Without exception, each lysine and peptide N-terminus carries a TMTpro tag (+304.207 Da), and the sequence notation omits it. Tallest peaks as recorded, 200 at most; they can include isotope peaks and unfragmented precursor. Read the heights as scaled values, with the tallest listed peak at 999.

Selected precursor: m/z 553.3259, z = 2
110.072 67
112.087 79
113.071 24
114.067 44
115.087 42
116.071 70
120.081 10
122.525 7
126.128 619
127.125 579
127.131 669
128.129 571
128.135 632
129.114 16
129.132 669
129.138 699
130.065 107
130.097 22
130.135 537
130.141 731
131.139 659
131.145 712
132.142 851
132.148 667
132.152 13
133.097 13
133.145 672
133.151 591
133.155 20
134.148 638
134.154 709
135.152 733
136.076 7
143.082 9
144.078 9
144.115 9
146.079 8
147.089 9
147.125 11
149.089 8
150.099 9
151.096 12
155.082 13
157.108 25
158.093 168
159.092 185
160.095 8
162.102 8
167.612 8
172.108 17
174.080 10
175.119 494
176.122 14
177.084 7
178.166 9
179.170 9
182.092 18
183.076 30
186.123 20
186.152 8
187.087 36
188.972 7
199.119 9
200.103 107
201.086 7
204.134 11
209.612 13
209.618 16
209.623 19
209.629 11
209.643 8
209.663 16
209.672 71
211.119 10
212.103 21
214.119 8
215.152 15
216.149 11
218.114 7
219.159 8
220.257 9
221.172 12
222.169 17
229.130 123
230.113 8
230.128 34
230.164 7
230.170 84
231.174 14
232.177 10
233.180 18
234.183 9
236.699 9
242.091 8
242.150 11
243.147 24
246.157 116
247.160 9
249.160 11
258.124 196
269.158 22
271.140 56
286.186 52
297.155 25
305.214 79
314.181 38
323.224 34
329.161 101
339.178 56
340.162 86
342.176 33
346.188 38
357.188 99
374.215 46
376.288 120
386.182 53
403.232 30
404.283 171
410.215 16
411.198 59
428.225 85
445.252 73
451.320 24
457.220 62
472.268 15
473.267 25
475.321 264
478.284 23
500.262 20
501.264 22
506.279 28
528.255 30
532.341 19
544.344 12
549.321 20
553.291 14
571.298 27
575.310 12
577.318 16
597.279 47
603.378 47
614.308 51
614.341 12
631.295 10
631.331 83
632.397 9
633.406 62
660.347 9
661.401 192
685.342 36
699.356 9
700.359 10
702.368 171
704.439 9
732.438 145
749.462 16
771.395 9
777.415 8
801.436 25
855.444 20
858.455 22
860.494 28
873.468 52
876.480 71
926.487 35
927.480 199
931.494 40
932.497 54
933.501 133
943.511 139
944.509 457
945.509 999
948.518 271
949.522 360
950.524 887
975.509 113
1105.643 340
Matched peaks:
- imm(R-NH3), 112.087
- reporter ion, 126.128
- reporter ion, 127.125
- reporter ion, 127.131
- reporter ion, 128.129
- reporter ion, 128.135
- imm(R), 129.114
- reporter ion, 129.132
- reporter ion, 129.138
- reporter ion, 130.135
- reporter ion, 130.141
- reporter ion, 131.139
- reporter ion, 131.145
- reporter ion, 132.142
- reporter ion, 132.148
- reporter ion, 132.152
- reporter ion, 133.145
- reporter ion, 133.151
- reporter ion, 133.155
- reporter ion, 134.148
- reporter ion, 134.154
- reporter ion, 135.152
- y_1-H2O, 157.108
- y_1-NH3, 158.093
- imm(W), 159.092
- imm(W) 13C, 160.095
- y_1, 175.119
- y_1 13C, 176.122
- y_2-NH3, 229.130
- y_2, 246.157
- y_2 13C, 247.160
- AQA internal, 271.140
- cleaved tag, 305.214
- AWA internal, 329.161
- y_3-NH3, 357.188
- y_3, 374.215
- a_1, 376.288
- WAQ internal, 386.182
- b_1, 404.283
- y_4-NH3, 428.225
- y_4, 445.252
- AWAQ internal, 457.220
- b_2, 475.321
- y_5-NH3, 614.308
- y_5, 631.331
- a_3, 633.406
- b_3, 661.401
- y_6-NH3, 685.342
- y_6, 702.368
- a_4, 704.439
- b_4, 732.438
- b_5, 860.494
- precursor, 1105.643
Best candidate: VAWAQAR (near certain, 98%)
Modifications: only the fixed ones
Chemical formula: C44[13C]7H81N13[15N]2O12
Error: +0.7 ppm
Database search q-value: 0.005
Protein's organism: Homo sapiens
Measured neutral mass: 1104.637 Da

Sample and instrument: Origin (species): Homo sapiens. The peptides come from proteins digested with trypsin. Acquisition was done on Q Exactive HF-X. The peak lists were processed by MaxQuant, which moves fragments of known charge to their 1+ m/z.